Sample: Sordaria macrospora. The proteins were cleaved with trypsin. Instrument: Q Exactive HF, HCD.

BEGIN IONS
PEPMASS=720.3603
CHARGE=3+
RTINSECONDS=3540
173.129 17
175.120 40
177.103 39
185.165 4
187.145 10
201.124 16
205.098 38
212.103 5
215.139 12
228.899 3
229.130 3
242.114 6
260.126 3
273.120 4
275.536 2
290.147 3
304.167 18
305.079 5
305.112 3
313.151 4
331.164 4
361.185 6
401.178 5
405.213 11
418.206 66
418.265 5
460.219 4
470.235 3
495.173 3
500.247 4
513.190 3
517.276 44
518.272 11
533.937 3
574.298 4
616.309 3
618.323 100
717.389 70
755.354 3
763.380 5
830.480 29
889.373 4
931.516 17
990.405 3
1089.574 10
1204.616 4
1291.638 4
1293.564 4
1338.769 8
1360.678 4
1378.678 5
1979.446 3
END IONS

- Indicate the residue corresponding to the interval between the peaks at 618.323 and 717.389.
  Measured gap 99.066 versus residue mass 99.068: a match to valine (V).

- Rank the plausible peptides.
  GFVTGTAFSSDGTTLVTVGADR (confidence 99%)

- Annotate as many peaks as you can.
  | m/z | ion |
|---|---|
| 618.323 | y6 |
| 717.389 | y7 |
| 418.206 | y4 |
| 517.276 | y5 |
| 175.120 | y1 |
| 177.103 | a2 |
| 205.098 | b2 |
| 830.480 | y8 |
| 304.167 | b3 |
| 173.129 | internal VT-CO |
| 931.516 | y9 |
| 201.124 | internal VT |
| 215.139 | internal TL |
| 405.213 | b4 |
| 187.145 | internal TL-CO |
| 1089.574 | y11 |
| 242.114 | internal TGT-H2O |
| 361.185 | y3 |
| 1378.678 | y14 |
| 763.380 | y15^2 |
| 401.178 | y4-NH3 |
| 1204.616 | y12 |
| 273.120 | y2-NH3 |
| 331.164 | internal TGTA |
| 500.247 | y5-NH3 |
| 1360.678 | y14-H2O |
| 1291.638 | y13 |
| 616.309 | b7-H2O |
| 260.126 | internal TGT |
| 290.147 | y2 |

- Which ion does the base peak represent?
  m/z 618.323 is identified as y6, representing the last 6 residues (TVGADR), charge 1+.

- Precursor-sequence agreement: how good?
  That is an error of +2.2 ppm, since the calculated m/z is 720.3587.

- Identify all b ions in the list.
  b2, b3 and b4.